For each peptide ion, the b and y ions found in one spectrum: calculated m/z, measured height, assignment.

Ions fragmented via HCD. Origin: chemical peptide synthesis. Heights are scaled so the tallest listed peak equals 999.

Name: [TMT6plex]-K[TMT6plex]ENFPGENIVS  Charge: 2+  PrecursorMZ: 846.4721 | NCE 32
205.118  20 "y2"
537.821  30 "b5++"
566.332  60 "b6++"
587.428  30 "b1"
630.853  260 "b7++"
687.875  999 "b8++"
715.362  30 "y7"
716.471  20 "b2"
744.417  290 "b9++"
793.951  80 "b10++"
830.514  50 "b3"
977.582  70 "b4"
1260.699  20 "b7"
1374.742  20 "b8"

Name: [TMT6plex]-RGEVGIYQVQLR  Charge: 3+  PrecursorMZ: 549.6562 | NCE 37
175.119  490 "y1"
193.639  50 "b1++"
222.150  40 "b2++"
258.169  10 "y4++"
286.671  480 "b3++"
288.203  110 "y2"
336.206  70 "b4++"
364.716  619 "b5++"
386.271  30 "b1"
403.730  40 "y6++"
416.262  330 "y3"
421.258  450 "b6++"
488.782  160 "y8++"
502.790  480 "b7++"
515.330  709 "y4"
538.317  20 "y9++"
566.819  999 "b8++"
572.335  110 "b3"
616.353  260 "b9++"
643.389  799 "y5"
671.404  50 "b4"
680.383  260 "b10++"
728.425  450 "b5"
736.925  80 "b11++"
806.452  999 "y6"
841.509  280 "b6"
919.536  90 "y7"
976.557  270 "y8"
1004.573  140 "b7"
1075.626  100 "y9"
1132.631  80 "b8"
1231.700  30 "b9"
1261.690  30 "y11"

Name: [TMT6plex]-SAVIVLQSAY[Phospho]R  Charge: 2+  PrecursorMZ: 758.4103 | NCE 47
175.119  500 "y1"
317.202  470 "b1"
388.239  739 "b2"
418.149  60 "y2"
487.308  999 "b3"
489.186  60 "y3"
576.218  120 "y4"
600.392  809 "b4"
699.460  420 "b5"
812.544  80 "b6"
817.360  70 "y6"
916.429  60 "y7"
940.603  20 "b7"
1029.513  30 "y8"

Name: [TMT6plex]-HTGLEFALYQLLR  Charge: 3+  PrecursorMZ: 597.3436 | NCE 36
175.119  200 "y1"
234.642  30 "b2++"
263.153  240 "b3++"
288.203  100 "y2"
319.695  250 "b4++"
346.708  30 "y5++"
367.229  150 "b1"
384.216  999 "b5++"
401.287  170 "y3"
457.750  619 "b6++"
468.277  70 "b2"
493.269  230 "b7++"
525.298  440 "b3"
529.346  350 "y4"
549.811  30 "b8++"
638.382  250 "b4"
692.409  749 "y5"
767.425  470 "b5"
805.493  470 "y6"
876.530  320 "y7"
914.493  100 "b6"
985.530  110 "b7"
1023.599  160 "y8"
1098.615  30 "b8"
1152.641  40 "y9"

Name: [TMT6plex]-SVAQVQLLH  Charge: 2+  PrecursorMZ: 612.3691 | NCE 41
156.077  999 "y1"
269.161  130 "y2"
317.202  120 "b1"
382.245  10 "y3"
416.271  230 "b2"
487.308  420 "b3"
615.366  929 "b4"
714.435  360 "b5"
842.493  310 "b6"
955.577  40 "b7"

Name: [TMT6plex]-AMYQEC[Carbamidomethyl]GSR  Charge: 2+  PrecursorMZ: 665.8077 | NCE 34
175.119  649 "y1"
262.151  60 "y2"
301.207  999 "b1"
319.172  190 "y3"
432.248  729 "b2"
479.203  909 "y4"
595.311  579 "b3"
608.246  140 "y5"
723.370  609 "b4"
736.304  180 "y6"
852.412  729 "b5"
899.368  320 "y7"
1012.443  170 "b6"
1030.408  480 "y8"
1069.464  130 "b7"
1156.496  230 "b8"

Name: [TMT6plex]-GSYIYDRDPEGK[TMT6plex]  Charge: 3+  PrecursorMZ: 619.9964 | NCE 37
287.192  40 "b1"
330.200  140 "y4++"
374.224  60 "b2"
376.276  140 "y1"
433.297  320 "y2"
465.764  490 "y6++"
537.287  200 "b3"
542.785  150 "b7++"
562.340  110 "y3"
600.298  999 "b8++"
650.371  310 "b4"
659.393  839 "y4"
713.346  90 "b10++"
742.883  50 "y10++"
774.419  100 "y5"
813.434  60 "b5"
928.461  180 "b6"

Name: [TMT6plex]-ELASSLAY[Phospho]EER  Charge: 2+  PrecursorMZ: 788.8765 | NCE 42
175.119  919 "y1"
304.162  609 "y2"
359.213  999 "b1"
433.204  70 "y3"
472.297  420 "b2"
543.334  300 "b3"
630.366  200 "b4"
676.234  40 "y4"
717.398  390 "b5"
747.271  70 "y5"
830.482  160 "b6"
860.355  40 "y6"
901.519  170 "b7"
947.387  50 "y7"
1034.419  70 "y8"
1105.456  70 "y9"
1144.549  20 "b8"
1218.540  70 "y10"
1273.591  10 "b9"
1402.634  40 "b10"

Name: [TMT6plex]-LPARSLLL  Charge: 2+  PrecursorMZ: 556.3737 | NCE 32
132.102  50 "y1"
245.186  210 "y2"
334.226  240 "b4++"
343.254  999 "b1"
358.270  20 "y3"
377.742  120 "b5++"
385.250  10 "y7++"
434.284  170 "b6++"
440.307  10 "b2"
490.826  539 "b7++"
511.344  50 "b3"
601.403  20 "y5"
672.440  20 "y6"
769.493  829 "y7"
867.561  10 "b6"

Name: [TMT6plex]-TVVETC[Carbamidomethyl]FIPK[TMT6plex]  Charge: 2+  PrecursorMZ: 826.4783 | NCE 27
331.218  110 "b1"
376.276  50 "y1"
430.286  180 "b2"
473.328  999 "y2"
529.355  140 "b3"
586.413  70 "y3"
658.397  170 "b4"
733.481  30 "y4"
759.445  80 "b5"
893.512  50 "y5"
919.476  70 "b6"
994.559  90 "y6"
1066.544  160 "b7"
1123.602  60 "y7"
1179.628  240 "b8"
1222.670  50 "y8"
1321.739  30 "y9"

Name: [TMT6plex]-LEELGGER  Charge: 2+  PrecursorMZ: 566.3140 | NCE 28
175.119  999 "y1"
304.162  20 "y2"
343.254  270 "b1"
361.183  20 "y3"
418.204  60 "y4"
472.297  260 "b2"
531.289  450 "y5"
601.339  470 "b3"
660.331  150 "y6"
714.424  150 "b4"
771.445  120 "b5"
789.374  160 "y7"
828.466  130 "b6"
957.509  310 "b7"